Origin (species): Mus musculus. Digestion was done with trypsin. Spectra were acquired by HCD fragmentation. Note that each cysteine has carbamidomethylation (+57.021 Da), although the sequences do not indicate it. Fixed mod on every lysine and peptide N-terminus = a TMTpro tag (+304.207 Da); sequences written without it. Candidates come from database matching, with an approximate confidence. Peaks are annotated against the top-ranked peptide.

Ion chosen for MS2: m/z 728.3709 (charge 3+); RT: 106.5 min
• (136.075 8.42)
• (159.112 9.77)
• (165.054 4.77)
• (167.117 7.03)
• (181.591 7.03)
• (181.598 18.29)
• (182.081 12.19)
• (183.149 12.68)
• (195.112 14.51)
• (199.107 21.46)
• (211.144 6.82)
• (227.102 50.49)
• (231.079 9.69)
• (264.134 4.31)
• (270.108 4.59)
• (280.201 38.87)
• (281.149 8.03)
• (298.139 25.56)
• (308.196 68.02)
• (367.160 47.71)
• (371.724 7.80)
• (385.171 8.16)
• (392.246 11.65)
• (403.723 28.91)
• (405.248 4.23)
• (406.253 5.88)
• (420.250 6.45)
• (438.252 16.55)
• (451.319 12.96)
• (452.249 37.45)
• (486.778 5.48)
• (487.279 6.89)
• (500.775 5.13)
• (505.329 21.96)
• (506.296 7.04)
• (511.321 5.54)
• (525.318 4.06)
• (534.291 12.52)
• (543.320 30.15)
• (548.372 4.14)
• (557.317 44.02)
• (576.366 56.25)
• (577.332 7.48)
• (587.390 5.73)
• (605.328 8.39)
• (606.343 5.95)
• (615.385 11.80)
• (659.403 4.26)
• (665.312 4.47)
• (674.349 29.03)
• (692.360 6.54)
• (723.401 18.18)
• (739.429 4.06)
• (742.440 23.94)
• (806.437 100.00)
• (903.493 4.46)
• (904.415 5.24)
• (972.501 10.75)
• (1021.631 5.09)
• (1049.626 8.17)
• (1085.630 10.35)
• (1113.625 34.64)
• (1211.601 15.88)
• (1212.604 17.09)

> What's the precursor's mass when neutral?
Neutral mass: 2182.091 Da; formula: (m/z − 1.00728) × 3.

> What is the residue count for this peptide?
Residues: 17.

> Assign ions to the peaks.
[(136.08, "Imm-Y"), (182.08, "y1"), (281.15, "y2"), (298.14, "internal-PEA"), (308.20, "internal-PPL"), (385.17, "internal-PEAS"), (392.25, "b1"), (405.25, "internal-PPLP"), (505.33, "b2"), (534.29, "internal-PPLPE"), (548.37, "a3"), (576.37, "b3"), (605.33, "internal-PPLPEA"), (615.39, "internal-PPLPPL"), (659.40, "b4-CH4SO"), (665.31, "y6"), (723.40, "b4"), (806.44, "b5-H3PO4"), (903.49, "b6-H3PO4"), (904.42, "b5"), (972.50, "y9"), (1113.63, "b8-H3PO4"), (1211.60, "b8"), (1212.60, "b8 13C")]

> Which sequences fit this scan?
SLAM(+15.99)T(+79.97)PPLPPLPEASVY
Match confidence: 99%
Other candidates: none close

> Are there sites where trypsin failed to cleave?
The peptide contains none.

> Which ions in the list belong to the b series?
b1, b2, b3, b4, b5 and b8.

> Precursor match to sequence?
-2.2 ppm, based on a calculated m/z of 728.3725.

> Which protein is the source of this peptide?
Sorbin and SH3 domain containing 1 (Sorbs1, A0A5F8MPJ2), residues 904 to 920.